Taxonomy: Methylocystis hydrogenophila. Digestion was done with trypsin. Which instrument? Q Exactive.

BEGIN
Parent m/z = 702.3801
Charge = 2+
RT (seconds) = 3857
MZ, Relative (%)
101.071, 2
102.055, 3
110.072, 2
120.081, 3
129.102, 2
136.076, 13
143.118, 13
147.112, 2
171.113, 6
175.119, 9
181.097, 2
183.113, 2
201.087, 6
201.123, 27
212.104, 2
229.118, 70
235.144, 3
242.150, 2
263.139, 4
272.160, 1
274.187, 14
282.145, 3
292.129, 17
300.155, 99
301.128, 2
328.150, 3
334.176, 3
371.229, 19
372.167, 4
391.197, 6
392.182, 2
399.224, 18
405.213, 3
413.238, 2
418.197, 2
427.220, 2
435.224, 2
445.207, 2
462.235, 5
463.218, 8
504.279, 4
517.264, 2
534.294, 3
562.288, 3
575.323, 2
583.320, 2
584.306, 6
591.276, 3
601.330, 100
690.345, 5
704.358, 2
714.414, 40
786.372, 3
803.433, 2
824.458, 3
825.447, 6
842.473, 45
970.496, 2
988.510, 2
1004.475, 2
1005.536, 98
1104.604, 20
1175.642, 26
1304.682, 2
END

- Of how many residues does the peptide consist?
  Residue count: 12.

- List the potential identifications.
  VEAVYQIPTEVR (0.99)

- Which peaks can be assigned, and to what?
  101.071 (Imm-Q) | 102.055 (Imm-E) | 136.076 (Imm-Y) | 143.118 (internal AV-CO) | 171.113 (internal AV) | 175.119 (y1) | 201.087 (internal EA) | 201.123 (a2) | 229.118 (b2) | 235.144 (internal VY-CO) | 242.150 (internal QI) | 263.139 (internal VY) | 272.160 (a3) | 274.187 (y2) | 282.145 (b3-H2O) | 292.129 (internal YQ) | 300.155 (b3) | 328.150 (internal PTE) | 334.176 (internal AVY) | 371.229 (a4) | 391.197 (internal VYQ) | 399.224 (b4) | 405.213 (internal YQI) | 427.220 (internal PTEV) | 462.235 (internal AVYQ) | 463.218 (internal EAVY) | 504.279 (y4) | 534.294 (a5) | 562.288 (b5) | 583.320 (y5-H2O) | 584.306 (y5-NH3) | 601.330 (y5) | 690.345 (b6) | 714.414 (y6) | 803.433 (b7) | 824.458 (y7-H2O) | 825.447 (y7-NH3) | 842.473 (y7) | 988.510 (y8-NH3) | 1005.536 (y8) | 1104.604 (y9) | 1175.642 (y10) | 1304.682 (y11)

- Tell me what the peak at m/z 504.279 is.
  The peak at m/z 504.279 belongs to y4, i.e. the last 4 residues (TEVR), charge 1+.

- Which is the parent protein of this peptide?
  Phasin (F7D13_12305, A0ABX6EJ18, Methylocystis rosea), residues 2 to 13; number of other genes with the same peptide: 1.